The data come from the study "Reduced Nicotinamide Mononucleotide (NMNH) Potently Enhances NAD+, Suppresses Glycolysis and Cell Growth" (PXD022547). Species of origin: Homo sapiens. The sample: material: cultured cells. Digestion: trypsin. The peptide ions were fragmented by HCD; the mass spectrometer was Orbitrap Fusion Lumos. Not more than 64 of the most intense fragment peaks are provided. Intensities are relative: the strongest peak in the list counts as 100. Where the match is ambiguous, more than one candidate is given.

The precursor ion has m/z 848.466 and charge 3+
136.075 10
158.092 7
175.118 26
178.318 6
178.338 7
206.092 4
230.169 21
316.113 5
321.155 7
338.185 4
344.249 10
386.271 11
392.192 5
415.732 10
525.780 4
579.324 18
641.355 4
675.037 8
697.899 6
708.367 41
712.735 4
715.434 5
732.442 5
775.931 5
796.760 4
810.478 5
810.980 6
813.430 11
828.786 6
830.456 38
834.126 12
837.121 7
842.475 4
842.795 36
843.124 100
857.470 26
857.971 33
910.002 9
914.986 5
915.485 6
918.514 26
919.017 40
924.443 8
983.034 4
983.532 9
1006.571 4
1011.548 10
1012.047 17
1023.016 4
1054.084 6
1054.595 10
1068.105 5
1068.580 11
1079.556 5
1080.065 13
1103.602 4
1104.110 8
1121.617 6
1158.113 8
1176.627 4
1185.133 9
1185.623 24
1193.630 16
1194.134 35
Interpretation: [TMT6plex]-RLSEDYGVLK[TMT6plex]TDEGIAYR
Match confidence: 99%
Close rivals: -
Modified residues: a TMT 6/10/11-plex tag on the N-terminus and a TMT 6/10/11-plex tag on K10 | Calculated mass: 2542.3797 Da | Share of listed intensity explained: 74% | Precursor neutral mass: 2542.376 Da
Assignments: [(136.075, "immonium Y"), (158.092, "y1-NH3"), (175.118, "y1"), (230.169, "intact tag"), (321.155, "y2-NH3"), (338.185, "y2"), (386.271, "b1"), (392.192, "y3-NH3"), (415.732, "b5++"), (525.780, "b7++"), (579.324, "y5"), (641.355, "y9++"), (697.899, "y10++"), (708.367, "y6"), (715.434, "b4"), (775.931, "y12++"), (810.478, "b10++"), (810.980, "b10++ isotope"), (813.430, "b5-NH3"), (830.456, "b5"), (842.475, "parent-H2O+++"), (842.795, "parent-NH3+++"), (843.124, "parent-NH3+++ isotope"), (857.470, "y13++"), (857.971, "y13++ isotope"), (910.002, "b12-NH3++"), (914.986, "y14++"), (915.485, "y14++ isotope"), (918.514, "b12++"), (919.017, "b12++ isotope"), (924.443, "y8"), (983.034, "b13++"), (1011.548, "b14++"), (1012.047, "b14++ isotope"), (1023.016, "y16++"), (1068.105, "b15++"), (1079.556, "y17++"), (1103.602, "b16++"), (1104.110, "b16++ isotope"), (1176.627, "b17-NH3++"), (1185.133, "b17++")]